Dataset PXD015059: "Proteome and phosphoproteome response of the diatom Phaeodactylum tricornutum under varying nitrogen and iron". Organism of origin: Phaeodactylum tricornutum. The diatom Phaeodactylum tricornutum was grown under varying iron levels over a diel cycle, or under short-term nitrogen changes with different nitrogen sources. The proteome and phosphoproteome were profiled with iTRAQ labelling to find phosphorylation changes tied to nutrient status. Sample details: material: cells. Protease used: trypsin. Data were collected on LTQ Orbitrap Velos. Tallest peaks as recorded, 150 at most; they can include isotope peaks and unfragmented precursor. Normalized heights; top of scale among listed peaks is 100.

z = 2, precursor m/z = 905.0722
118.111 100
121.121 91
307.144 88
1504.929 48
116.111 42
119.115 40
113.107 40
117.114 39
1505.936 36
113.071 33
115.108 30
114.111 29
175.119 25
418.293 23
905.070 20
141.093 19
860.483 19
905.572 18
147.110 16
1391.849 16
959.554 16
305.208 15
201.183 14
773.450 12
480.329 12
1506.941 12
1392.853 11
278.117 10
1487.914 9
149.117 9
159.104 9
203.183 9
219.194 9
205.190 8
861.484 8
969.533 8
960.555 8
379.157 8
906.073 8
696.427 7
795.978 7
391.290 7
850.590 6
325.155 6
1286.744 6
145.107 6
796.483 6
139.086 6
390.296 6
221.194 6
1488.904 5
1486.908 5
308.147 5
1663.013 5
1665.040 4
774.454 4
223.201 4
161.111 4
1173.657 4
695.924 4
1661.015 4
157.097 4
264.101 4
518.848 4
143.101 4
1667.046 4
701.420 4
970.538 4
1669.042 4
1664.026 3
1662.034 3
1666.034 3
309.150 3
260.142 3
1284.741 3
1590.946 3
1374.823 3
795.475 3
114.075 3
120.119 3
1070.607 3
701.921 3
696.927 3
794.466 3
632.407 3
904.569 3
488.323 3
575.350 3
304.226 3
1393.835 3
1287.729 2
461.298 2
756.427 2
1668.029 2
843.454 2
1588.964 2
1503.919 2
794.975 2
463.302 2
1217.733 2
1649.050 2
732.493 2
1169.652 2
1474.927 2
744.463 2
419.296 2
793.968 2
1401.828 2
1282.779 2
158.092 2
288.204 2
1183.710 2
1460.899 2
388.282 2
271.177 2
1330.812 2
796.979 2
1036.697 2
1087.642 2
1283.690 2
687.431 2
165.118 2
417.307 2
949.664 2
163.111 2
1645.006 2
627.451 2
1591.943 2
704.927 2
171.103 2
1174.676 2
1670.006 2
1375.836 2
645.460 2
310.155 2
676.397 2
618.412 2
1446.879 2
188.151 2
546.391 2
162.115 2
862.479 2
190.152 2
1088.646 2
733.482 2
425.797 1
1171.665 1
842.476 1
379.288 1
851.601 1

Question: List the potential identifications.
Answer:
- (+304.21)-IK(+304.21)VSPTSSLLR | 0.99

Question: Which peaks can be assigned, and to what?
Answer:
  175.119 y1+
  288.204 y2+
  488.323 y4+
  575.350 y5+
  676.397 y6+
  773.450 y7+
  860.483 y8+
  959.554 y9+
  1391.849 y10+
  696.427 y10++
  418.293 b1+
  850.590 b2+
  949.664 b3+
  1036.697 b4+
  704.927 b8++
  158.092 y1-NH3+
  271.177 y2-NH3+
  756.427 y7-NH3+
  842.476 y8-H2O+
  843.454 y8-NH3+
  1374.823 y10-NH3+
  687.431 y10-H2O++
  695.924 b8-H2O++
  1503.919 b9-H2O+
  1504.929 b9-NH3+
  390.296 a1+
  905.070 prec++
  113.107 reporter
  114.111 reporter
  115.108 reporter
  116.111 reporter
  117.114 reporter
  118.111 reporter
  119.115 reporter
  120.119 reporter
  121.121 reporter
  419.296 b1+ isotope
  696.927 y10++ isotope
  774.454 y7+ isotope
  851.601 b2+ isotope
  861.484 y8+ isotope
  905.572 prec++ isotope
  906.073 prec++ 2nd isotope
  960.555 y9+ isotope
  1375.836 y10-NH3+ isotope
  1392.853 y10+ isotope
  1505.936 b9-NH3+ isotope
  1506.941 b9-NH3+ 2nd isotope

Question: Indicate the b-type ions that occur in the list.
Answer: b1, b2, b3, b4 and b8.

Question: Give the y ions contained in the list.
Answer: y1, y2, y4, y5, y6, y7, y8, y9 and y10.

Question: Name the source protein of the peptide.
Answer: cytochrome-b5 reductase (PTTT1_LOCUS42549, A0A8J9TCR6), residues 40 to 50.

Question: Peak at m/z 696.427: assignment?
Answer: At m/z 696.427: y10++, corresponding to the last 10 residues (KVSPTSSLLR), charge 2+.